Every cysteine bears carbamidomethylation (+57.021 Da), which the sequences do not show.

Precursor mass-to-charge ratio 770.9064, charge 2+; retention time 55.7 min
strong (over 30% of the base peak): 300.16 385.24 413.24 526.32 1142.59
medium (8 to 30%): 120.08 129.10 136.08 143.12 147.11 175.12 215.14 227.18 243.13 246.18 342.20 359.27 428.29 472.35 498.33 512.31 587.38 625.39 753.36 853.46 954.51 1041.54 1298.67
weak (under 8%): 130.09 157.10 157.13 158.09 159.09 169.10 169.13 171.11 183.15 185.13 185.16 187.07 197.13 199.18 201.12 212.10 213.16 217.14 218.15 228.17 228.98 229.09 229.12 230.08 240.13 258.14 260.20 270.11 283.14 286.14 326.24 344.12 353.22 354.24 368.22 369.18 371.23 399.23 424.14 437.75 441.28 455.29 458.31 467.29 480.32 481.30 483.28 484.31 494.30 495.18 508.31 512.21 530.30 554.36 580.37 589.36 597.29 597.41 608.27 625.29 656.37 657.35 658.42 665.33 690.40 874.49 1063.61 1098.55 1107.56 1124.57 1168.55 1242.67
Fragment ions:
136.08,immonium Y
158.09,y1-NH3
175.12,y1
215.14,a2
240.13,internal GVT-H2O
243.13,b2
258.14,internal GVT
286.14,internal EGV
300.16,b3
371.23,a4
399.23,b4
441.28,y4-NH3
458.31,y4
690.40,y6
853.46,y7
954.51,y8
1041.54,y9
1124.57,y10-H2O
1142.59,y10
1298.67,y12
Best match: LEGVTSTYTMVALR, firm, 99%
Matched intensity: 31%
Bond coverage: 9 of 13
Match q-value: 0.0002
Observed mass: 1539.798 Da
Order taken from the database: L1-E2, T9-M10, V11-L13

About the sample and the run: The sample: organism: Metallosphaera javensis; material: whole cells; treatment: none (host monoculture). Proteolysis: trypsin. Acquired on Orbitrap Exploris 480 with HCD.